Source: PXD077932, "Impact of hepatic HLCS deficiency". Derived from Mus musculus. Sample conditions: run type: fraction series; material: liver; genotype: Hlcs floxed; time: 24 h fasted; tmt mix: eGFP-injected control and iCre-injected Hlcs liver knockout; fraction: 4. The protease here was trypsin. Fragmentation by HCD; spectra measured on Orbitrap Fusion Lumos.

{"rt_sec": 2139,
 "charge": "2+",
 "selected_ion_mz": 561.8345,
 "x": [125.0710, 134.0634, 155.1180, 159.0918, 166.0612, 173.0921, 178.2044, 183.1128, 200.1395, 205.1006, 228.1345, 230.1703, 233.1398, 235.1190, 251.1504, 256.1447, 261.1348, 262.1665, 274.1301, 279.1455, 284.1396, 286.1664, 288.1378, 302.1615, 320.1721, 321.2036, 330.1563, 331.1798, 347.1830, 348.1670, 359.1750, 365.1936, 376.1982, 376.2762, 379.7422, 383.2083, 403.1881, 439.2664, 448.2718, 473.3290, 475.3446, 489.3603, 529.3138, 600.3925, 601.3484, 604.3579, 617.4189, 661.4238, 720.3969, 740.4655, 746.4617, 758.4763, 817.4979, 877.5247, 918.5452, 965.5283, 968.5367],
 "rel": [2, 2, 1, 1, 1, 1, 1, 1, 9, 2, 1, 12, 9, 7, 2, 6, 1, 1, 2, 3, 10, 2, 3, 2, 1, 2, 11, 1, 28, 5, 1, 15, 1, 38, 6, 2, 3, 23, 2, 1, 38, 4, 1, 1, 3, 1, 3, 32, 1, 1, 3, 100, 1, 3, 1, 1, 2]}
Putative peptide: NIHPWVK[TMT6plex], probability 98%
Mods: a TMT 6/10/11-plex tag on K7
Elemental formula: C51[13C]4H84N13[15N]O11
Mass error: -0.4 ppm
Intensity explained: 75%
Bonds covered: 5 of 6
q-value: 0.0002
From protein: Carbamoyl-phosphate synthase [ammonia], mitochondrial (Cps1, Q8C196)
Protein positions: 936-942
Organism: Mus musculus
Neutral mass: 1121.654 Da
Fragment assignments:
159.09 → immonium W
200.14 → a(2)
228.13 → b(2)
230.17 → intact tag
235.12 → int(HP)
251.15 → int(IH)
256.14 → int(PW-CO)
284.14 → int(PW)
347.18 → b(3)-H2O
348.17 → b(3)-NH3
365.19 → b(3)
376.28 → y(1)
379.74 → y(4)++
383.21 → int(PWV)
448.27 → y(5)++
475.34 → y(2)
661.42 → y(3)
740.47 → y(4)-H2O
758.48 → y(4)